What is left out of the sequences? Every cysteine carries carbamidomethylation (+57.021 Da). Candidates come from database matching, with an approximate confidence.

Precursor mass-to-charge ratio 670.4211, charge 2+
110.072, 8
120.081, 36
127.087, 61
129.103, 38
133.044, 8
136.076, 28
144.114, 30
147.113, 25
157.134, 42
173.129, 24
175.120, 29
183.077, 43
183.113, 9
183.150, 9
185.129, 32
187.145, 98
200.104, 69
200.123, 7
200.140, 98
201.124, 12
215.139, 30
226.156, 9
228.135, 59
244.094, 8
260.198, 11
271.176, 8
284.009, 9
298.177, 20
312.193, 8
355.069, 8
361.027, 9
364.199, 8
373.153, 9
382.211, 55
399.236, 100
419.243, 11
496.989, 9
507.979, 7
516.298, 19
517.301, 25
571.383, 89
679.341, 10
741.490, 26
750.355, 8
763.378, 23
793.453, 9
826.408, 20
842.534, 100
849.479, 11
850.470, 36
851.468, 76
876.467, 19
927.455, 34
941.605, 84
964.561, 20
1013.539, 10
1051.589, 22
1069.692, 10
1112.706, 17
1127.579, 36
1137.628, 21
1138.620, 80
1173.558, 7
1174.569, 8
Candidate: NLK(carb)VTAVPTLLK, 90%; else (carb)-NLKVTAVPTLLK, 10%
Error: +3.1 ppm
Share of listed intensity explained: 39%
Cleavages seen: 7 of 11
Protein match: Thioredoxin domain-containing protein 17 (TXNDC17, Q9BRA2)
Location: 87-98
Residues the ladder does not order: N1-L2, A6-V7, P8-L10
Marked peaks for the first candidate: 129.103 y1-H2O+, 147.113 y1+, 200.140 a2+, 228.135 b2+, 260.198 y2+, 298.177 int VPT, 312.193 int PTL, 382.211 b3-NH3+, 399.236 b3+, 571.383 y5+, 741.490 y7+, 842.534 y8+, 849.479 b8-NH3+, 941.605 y9+, 1112.706 y10+
Likely also present: TITVTFFNGDVK, 2+, precursor 671.36. Ions: 215.139 b2+, 679.341 y6+, 826.408 y7+, 927.455 y8+, 1127.579 y10+

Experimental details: Sampled organism(s): Homo sapiens. Experimental condition: strain: HEK293T; material: cells; method: Q Exactive, data-dependent MS/MS. Proteins were proteolysed with trypsin. Fragmentation was done with HCD.